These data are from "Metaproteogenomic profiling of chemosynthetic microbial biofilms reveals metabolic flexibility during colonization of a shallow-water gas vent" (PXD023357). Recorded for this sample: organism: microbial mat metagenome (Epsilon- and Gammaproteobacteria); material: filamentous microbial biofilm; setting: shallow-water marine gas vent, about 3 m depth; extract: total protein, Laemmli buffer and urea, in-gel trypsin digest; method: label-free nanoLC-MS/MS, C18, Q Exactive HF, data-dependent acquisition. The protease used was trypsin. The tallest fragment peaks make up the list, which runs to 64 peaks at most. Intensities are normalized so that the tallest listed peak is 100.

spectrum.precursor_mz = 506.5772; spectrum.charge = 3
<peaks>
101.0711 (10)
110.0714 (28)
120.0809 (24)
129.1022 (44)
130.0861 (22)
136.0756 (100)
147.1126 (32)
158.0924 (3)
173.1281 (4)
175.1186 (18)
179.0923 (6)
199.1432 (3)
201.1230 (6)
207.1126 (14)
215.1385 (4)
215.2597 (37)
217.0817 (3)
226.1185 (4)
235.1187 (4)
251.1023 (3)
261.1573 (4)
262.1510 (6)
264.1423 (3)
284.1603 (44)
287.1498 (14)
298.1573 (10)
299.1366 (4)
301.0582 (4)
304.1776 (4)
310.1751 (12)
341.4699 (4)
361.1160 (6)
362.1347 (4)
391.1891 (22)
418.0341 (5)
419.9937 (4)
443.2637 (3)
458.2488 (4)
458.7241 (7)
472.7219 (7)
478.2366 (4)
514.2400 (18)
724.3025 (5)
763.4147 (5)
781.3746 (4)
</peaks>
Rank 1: FRPGHADYTYYK (prob. 99%)
Modified residues: none
Chemical formula: C72H96N18O19
Error: -0.1 ppm
Backbone bonds with an ion: 7 of 11
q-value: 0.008
Measured neutral mass: 1516.710 Da
Fragment assignments: y(1) at 147.1126, y(2) at 310.1751, b(2) at 304.1776, b(4) at 458.2488, b(5)++ at 298.1573, b(7) at 781.3746, b(7)++ at 391.1891, b(8)++ at 472.7219, y(1)-H2O at 129.1022, y(1)-NH3 at 130.0861, b(2)-NH3 at 287.1498, b(9)-H2O++ at 514.2400, imm H at 110.0714, imm F at 120.0809, imm Y at 136.0756